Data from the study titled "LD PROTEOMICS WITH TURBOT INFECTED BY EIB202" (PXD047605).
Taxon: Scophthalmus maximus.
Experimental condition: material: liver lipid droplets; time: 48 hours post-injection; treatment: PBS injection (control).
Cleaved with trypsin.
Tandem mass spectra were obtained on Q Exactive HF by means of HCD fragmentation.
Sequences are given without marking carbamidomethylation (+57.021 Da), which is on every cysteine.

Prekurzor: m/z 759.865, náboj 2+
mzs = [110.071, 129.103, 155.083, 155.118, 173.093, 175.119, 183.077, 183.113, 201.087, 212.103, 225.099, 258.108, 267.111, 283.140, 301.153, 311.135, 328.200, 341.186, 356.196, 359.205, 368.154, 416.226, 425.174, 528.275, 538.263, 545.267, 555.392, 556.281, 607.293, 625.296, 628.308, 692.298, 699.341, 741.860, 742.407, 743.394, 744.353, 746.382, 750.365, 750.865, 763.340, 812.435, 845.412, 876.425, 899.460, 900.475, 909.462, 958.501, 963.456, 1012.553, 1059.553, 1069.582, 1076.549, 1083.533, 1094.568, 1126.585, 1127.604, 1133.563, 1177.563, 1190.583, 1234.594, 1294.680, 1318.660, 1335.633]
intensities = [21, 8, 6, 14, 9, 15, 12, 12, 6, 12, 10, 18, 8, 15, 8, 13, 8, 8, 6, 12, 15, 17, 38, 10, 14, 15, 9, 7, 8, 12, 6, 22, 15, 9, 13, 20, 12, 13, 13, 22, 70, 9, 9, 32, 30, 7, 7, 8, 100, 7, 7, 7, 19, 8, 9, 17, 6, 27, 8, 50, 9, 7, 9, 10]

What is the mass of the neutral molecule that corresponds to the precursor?
1517.715 Da. Working: subtract the proton mass 1.00728 from the m/z, then multiply by 2.

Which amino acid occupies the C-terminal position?
R = arginine.

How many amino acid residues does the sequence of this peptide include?
Residue count: 16.

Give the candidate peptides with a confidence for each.
EAGAGGLSIAM(+15.99)EGPSR
Estimated confidence: 99%

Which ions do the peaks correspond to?
155.08 internal GP
173.09 a2
175.12 y1
183.08 b2-H2O
201.09 b2
258.11 b3
311.14 b4-H2O
359.21 y3
368.15 b5-H2O
416.23 y4
425.17 b6-H2O
538.26 b7-H2O
545.27 y5
625.30 b8-H2O
628.31 y6-CH4SO
692.30 y6
699.34 y7-CH4SO
750.87 parent-H2O 2+
763.34 y7
876.43 y8
899.46 y9-CH4SO
963.46 y9
1076.55 y10
1126.59 y12-CH4SO
1133.56 y11
1190.58 y12